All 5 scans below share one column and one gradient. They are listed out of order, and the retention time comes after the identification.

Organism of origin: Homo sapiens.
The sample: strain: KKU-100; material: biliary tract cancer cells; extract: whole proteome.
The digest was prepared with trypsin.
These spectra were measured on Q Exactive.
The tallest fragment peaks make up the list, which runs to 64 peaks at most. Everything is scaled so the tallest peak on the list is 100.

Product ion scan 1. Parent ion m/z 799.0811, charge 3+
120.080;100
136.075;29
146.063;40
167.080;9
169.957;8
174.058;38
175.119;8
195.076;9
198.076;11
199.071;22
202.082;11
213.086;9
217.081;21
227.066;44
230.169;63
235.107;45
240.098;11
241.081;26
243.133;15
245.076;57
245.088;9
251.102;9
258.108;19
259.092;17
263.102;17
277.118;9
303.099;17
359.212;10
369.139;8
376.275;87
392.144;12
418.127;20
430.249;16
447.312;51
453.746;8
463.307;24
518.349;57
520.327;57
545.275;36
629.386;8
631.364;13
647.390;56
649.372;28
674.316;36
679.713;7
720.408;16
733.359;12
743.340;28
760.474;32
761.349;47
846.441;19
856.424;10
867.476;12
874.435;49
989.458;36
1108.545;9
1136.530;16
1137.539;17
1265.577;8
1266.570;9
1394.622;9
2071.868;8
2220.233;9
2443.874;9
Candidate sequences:
* (tmt)-EADESLN(deam)FEEQILEAAK(tmt) (confidence 99%)
Ion assignments: immonium F = 120.080, y1 = 376.275, tag ion = 230.169, DE internal = 245.076, y3 = 518.349, y4 = 647.390, y2 = 447.312, b6 = 874.435, b5 = 761.349, N(deam)F-CO internal = 235.107, DE-H2O internal = 227.066, b7 = 989.458, b3 = 545.275, b4 = 674.316, y5 = 760.474, b5-H2O = 743.340, EE-H2O internal = 241.081, ES-H2O internal = 199.071, ES internal = 217.081, EQ internal = 258.108, a6 = 846.441, EE internal = 259.092, N(deam)F internal = 263.102, b8 isotope = 1137.539, b8 = 1136.530, b2 = 430.249, LE internal = 243.133, N(deam)FE internal = 392.144, a5 = 733.359, EQ-H2O internal = 240.098, b1 = 359.212, b6-H2O = 856.424, b10 = 1394.622, b9 isotope = 1266.570, FE internal = 277.118, b9 = 1265.577, y4-H2O = 629.386
tR = 126.0 min

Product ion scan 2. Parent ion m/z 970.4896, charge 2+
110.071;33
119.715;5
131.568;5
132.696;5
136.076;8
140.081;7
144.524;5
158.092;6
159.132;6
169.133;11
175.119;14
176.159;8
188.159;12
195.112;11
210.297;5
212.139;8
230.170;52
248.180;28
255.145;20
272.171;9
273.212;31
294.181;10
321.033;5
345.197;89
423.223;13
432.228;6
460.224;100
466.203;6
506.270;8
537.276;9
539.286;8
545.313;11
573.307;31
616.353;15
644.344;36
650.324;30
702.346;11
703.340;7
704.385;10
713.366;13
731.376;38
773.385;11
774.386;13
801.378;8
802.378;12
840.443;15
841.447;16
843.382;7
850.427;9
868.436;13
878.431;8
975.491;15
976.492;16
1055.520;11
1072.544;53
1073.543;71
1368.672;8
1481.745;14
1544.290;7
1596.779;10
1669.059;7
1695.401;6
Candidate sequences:
* (tmt)-N(deam)DIASHPPVEGSYAPR (confidence 99%)
Ion assignments: b2 = 460.224, b1 = 345.197, y10 isotope = 1073.543, y10 = 1072.544, tag ion = 230.170, b5 = 731.376, b4 = 644.344, immonium H = 110.071, b3 = 573.307, y6 = 650.324, y2-NH3 = 255.145, a6 isotope = 841.447, y9 isotope = 976.492, a6 = 840.443, a4 = 616.353, y9 = 975.491, y1 = 175.119, PPVE internal = 423.223, b6 = 868.436, b5-H2O = 713.366, y10-NH3 = 1055.520, PP internal = 195.112, a3 = 545.313, PPV internal = 294.181, y2 = 272.171, b6-H2O = 850.427, y4 = 506.270, immonium Y = 136.076, y8 = 878.431, y1-NH3 = 158.092, a2 = 432.228
tR = 68.8 min

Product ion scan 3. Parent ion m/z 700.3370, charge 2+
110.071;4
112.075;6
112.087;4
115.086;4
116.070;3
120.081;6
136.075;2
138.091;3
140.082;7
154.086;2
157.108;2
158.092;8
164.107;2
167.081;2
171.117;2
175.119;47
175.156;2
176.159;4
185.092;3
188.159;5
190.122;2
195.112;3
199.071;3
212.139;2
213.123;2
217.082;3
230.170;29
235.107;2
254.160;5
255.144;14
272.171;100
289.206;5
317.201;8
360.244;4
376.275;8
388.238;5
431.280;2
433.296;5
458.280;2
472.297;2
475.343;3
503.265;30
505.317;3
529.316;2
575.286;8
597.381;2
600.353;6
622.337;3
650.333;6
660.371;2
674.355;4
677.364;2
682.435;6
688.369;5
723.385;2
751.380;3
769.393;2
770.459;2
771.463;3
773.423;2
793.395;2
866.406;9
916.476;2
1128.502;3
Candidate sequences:
* (tmt)-SADFTN(deam)FDPR (confidence 98%)
Ion assignments: y2 = 272.171, y1 = 175.119, b3 = 503.265, tag ion = 230.170, y2-NH3 = 255.144, b6 = 866.406, b1 = 317.201, y1-NH3 = 158.092, immonium F = 120.081, b4 = 650.333, y2-H2O = 254.160, b2 = 388.238, a1 = 289.206, a2 = 360.244, immonium R-NH3 = 112.087, b5 = 751.380, TN(deam) internal = 217.082, b8 = 1128.502, a4 = 622.337, TN(deam)-H2O internal = 199.071, y1-H2O = 157.108, a5 = 723.385
tR = 84.6 min

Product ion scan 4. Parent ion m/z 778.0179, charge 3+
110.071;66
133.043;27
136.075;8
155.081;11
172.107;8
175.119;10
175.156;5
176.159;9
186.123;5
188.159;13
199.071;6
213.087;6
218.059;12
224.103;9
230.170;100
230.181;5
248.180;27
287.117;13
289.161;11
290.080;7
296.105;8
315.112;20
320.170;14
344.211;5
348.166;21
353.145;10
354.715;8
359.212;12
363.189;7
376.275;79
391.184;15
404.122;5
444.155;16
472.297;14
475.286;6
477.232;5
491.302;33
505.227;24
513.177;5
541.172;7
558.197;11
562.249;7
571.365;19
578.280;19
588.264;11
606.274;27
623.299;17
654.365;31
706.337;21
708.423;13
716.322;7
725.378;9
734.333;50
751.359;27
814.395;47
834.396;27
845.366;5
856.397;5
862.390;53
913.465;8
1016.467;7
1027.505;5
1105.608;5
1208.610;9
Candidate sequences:
* (tmt)-C(cam)N(deam)TQQPGC(cam)ENVC(cam)YDK(tmt) (confidence 99%)
Ion assignments: tag ion = 230.170, y1 = 376.275, b5 = 862.390, b4 = 734.333, y4 = 814.395, y2 = 491.302, y3 = 654.365, immonium C(cam) = 133.043, b3 = 606.274, a5 = 834.396, b2 = 505.227, a4 = 706.337, PGC(cam) internal = 315.112, a3 = 578.280, PGC(cam)E internal = 444.155, PGC(cam)EN internal = 558.197, b3-H2O = 588.264, immonium Y = 136.075, y5 = 913.465, b7 = 1016.467, b4-H2O = 716.322, b5-NH3 = 845.366, a2 = 477.232, C(cam)EN internal = 404.122, y6 = 1027.505
tR = 68.2 min

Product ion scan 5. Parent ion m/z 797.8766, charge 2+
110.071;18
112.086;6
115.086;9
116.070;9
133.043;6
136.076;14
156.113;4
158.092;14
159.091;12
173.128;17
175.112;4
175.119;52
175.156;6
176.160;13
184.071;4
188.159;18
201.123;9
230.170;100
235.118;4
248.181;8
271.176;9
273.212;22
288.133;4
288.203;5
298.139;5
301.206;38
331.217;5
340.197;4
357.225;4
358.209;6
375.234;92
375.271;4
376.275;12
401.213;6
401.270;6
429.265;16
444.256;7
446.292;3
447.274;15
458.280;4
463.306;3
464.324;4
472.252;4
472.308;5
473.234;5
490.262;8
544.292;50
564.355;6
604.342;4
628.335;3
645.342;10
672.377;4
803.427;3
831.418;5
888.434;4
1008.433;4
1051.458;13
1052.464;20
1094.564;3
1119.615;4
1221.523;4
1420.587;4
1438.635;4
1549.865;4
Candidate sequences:
* (tmt)-AQN(deam)TWGC(cam)GN(deam)SLR (confidence 99%)
Ion assignments: tag ion = 230.170, y3 = 375.234, y1 = 175.119, b3 = 544.292, b1 = 301.206, a1 = 273.212, SL-CO internal = 173.128, b2 = 429.265, y1-NH3 = 158.092, y9 = 1051.458, immonium W = 159.091, b4 = 645.342, y2-NH3 = 271.176, SL internal = 201.123, y4 = 490.262, a2 = 401.270, immonium R-NH3 = 112.086, y3-NH3 = 358.209, immonium C(cam) = 133.043, y2 = 288.203, y4-NH3 = 473.234, b5 = 831.418, b6 = 888.434, y3-H2O = 357.225, y4-H2O = 472.252, TW internal = 288.133, a5 = 803.427
tR = 69.1 min